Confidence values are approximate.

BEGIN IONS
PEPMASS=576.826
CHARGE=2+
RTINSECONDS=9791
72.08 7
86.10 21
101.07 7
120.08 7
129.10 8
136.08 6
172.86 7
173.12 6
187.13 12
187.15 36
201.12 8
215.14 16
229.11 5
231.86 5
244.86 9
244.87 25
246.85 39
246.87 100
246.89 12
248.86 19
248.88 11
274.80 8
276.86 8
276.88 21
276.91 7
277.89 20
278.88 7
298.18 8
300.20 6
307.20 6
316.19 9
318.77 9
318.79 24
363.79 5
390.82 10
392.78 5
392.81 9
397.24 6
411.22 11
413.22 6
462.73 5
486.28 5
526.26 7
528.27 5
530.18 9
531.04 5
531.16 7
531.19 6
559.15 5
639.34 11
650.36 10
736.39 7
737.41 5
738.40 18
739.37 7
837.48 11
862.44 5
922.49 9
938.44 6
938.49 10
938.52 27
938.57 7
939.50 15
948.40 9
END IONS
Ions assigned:
411.22  y(3) +TYK
526.26  y(4) +D
639.34  y(5) +I
738.40  y(6) +V
837.48  y(7) +V
938.52  y(8) +T
215.14  b(2) +TI
316.19  b(3) +T
129.10  y(1)-18
298.18  b(3)-18
397.24  b(4)-18
187.15  a(2)
300.20  int. TVV
72.08  imm. V
86.10  imm. L/I
Rank 1: TITVVIDTYK [confident]
Modifications: none
Theoretical neutral mass: 1151.6438 Da
Explained intensity: 27%
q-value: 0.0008
Protein match: Small ribosomal subunit protein uS17 (rpsQ, A5VLJ6)
Residues: 23-32
Organism: Limosilactobacillus reuteri
Neutral mass: 1151.637 Da
Order not fixed by the main ion series: T1-I2, T8-K10

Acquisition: The study characterizes membrane vesicles shed by Lactobacillus species and compares the protein content of purified vesicles with that of the producing cell pellets. Vesicles and pellets were harvested at 60 h from anaerobic MRS cultures in biological triplicate and analysed by shotgun proteomics. Recorded for this sample: organism: Lactobacillus reuteri; strain: ATCC 23272; material: cell pellet; time: 60 h growth; medium: MRS broth, anaerobic. The digest was prepared with trypsin. Instrument: TripleTOF 5600.